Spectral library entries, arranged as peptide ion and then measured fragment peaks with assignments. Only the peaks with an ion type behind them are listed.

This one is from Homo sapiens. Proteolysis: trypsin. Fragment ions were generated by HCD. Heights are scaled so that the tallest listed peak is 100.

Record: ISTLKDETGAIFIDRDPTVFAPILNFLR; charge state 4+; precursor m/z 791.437
102.06	4	immonium E
120.08	100	immonium F
141.10	4	AP-CO internal
169.10	4	AP internal
173.13	5	a2+
175.12	17	y1+
183.11	4	b2-H2O+
183.15	34	PI-CO internal
200.14	5	LN-CO internal
201.12	7	b2+
211.14	15	PI internal
228.13	6	LN internal
233.16	6	IF-CO internal
261.16	4	IF internal
284.16	17	b3-H2O+
288.20	3	y2+
302.17	4	b3+
324.23	4	PIL internal
375.20	5	LNF internal
397.24	3	b4-H2O+
435.27	4	y3+
436.77	18	y7++
532.29	5	y4-NH3+
549.32	17	y4+
658.38	4	b6+
662.40	39	y5+
775.48	15	y6+
787.42	4	b7+
855.51	5	y7-NH3+
872.53	84	y7+
887.49	3	y15++
888.47	11	b8+
943.57	11	y8+
945.49	4	b9+
978.51	12	b18-H2O++
987.51	7	b18++
998.52	5	b10-H2O+
1016.53	10	b10+
1037.05	3	b19++
1037.55	5	b19++ iso1
1090.64	8	y9+
1129.61	4	b11+
Estimated confidence: 99%